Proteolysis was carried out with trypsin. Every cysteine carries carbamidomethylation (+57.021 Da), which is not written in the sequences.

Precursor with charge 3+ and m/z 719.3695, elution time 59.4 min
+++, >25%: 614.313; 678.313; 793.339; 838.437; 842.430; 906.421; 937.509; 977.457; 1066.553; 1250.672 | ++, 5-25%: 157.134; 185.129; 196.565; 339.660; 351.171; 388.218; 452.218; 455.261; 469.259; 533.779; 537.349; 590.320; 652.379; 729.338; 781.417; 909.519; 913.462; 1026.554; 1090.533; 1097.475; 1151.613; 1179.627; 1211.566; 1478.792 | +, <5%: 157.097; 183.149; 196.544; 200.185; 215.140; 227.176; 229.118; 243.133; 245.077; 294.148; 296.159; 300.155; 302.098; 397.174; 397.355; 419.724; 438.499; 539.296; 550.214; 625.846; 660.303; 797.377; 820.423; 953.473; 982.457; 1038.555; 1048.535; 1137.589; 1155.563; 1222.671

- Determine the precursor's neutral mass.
  First m/z − 1.00728, then × 3: 2155.087 Da.

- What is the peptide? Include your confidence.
  LRGPIDEGVELAIDPETGM(ox)K
Est. probability: 0.99
Next best: n/a

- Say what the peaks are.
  [(294.15, "y2"), (351.17, "y3"), (452.22, "y4"), (678.31, "y6"), (339.66, "y6++"), (793.34, "y7"), (397.17, "y7++"), (906.42, "y8"), (977.46, "y9"), (1090.53, "y10"), (537.35, "b5"), (652.38, "b6"), (781.42, "b7"), (838.44, "b8"), (419.72, "b8++"), (937.51, "b9"), (469.26, "b9++"), (1066.55, "b10"), (533.78, "b10++"), (1179.63, "b11"), (590.32, "b11++"), (1250.67, "b12"), (625.85, "b12++"), (1478.79, "b14"), (388.22, "y4-CH4SO"), (614.31, "y6-CH4SO"), (660.30, "y6-H2O"), (729.34, "y7-CH4SO"), (842.43, "y8-CH4SO"), (913.46, "y9-CH4SO"), (820.42, "b8-H2O"), (1048.54, "b10-H2O"), (909.52, "a9"), (1038.56, "a10"), (1222.67, "a12"), (157.10, "int. GV"), (157.13, "int. LA-CO"), (185.13, "int. LA"), (215.14, "int. EL-CO"), (229.12, "int. ID"), (243.13, "int. EL"), (245.08, "int. DE"), (300.16, "int. AID"), (302.10, "int. DEG")]